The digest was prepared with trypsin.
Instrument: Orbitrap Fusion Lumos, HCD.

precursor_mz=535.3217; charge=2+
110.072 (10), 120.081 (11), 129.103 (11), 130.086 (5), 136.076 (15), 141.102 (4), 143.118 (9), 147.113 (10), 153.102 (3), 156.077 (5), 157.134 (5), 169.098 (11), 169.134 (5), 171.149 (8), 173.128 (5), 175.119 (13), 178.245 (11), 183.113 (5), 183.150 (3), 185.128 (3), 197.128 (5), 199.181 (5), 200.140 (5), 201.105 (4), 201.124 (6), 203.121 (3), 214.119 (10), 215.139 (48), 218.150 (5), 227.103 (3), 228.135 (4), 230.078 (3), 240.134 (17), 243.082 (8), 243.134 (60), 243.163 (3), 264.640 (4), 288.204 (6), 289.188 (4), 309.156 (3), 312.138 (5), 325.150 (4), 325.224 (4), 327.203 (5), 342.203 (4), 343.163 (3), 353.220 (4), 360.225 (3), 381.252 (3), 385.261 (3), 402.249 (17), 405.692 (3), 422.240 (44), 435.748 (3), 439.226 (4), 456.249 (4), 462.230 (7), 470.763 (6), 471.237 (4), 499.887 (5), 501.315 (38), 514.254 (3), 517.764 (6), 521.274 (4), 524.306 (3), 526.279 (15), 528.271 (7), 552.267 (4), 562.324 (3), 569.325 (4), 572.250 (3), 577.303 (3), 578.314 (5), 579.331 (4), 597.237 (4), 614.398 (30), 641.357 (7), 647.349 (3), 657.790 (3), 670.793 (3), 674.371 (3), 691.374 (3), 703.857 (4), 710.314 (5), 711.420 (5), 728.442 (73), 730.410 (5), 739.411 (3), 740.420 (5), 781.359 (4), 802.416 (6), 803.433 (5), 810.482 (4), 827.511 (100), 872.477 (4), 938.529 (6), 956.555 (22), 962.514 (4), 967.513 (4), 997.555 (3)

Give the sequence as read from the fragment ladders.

A neutral mass of 1068.629 Da follows from the precursor at m/z 535.3217 with charge 2+.

y series, read from the C-terminus, beginning at water plus a proton (19.018):
y1 175.119: +156.101 = R
y2 288.204: +113.085 = L/I
y3 402.249: +114.045 = N
y4 501.315: +99.066 = V
y5 614.398: +113.083 = L/I
y6 728.442: +114.044 = N
y7 827.511: +99.069 = V
y8 956.555: +129.044 = E
The last y ion falls 113.08 short of MH+, which corresponds to L/I

b series, reading in from the N-terminus, initial value a proton (1.007):
b2 243.134: +242.127 = a gap that fits E + L/I, or K + N (order open)
b3 342.203: +99.069 = V
b4 456.249: +114.046 = N
b5 569.325: +113.076 = L/I

LEVNLVNIR is the matched peptide, and its calculated mass is 1068.629 Da. Note that the steps do not separate L from I.

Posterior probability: 99%
Peak labels: y_1 = 175.119, int NL-CO = 200.140, int VN = 214.119, a_2 = 215.139, int NL = 228.135, b_2 = 243.134, y_2 = 288.204, int EVN-H2O = 325.150, int VNL = 327.203, b_3 = 342.203, int EVN = 343.163, y_3 = 402.249, b_4 = 456.249, y_4 = 501.315, b_5 = 569.325, y_5 = 614.398, y_6-NH3 = 711.420, y_6 = 728.442, y_7-NH3 = 810.482, y_7 = 827.511, y_8 = 956.555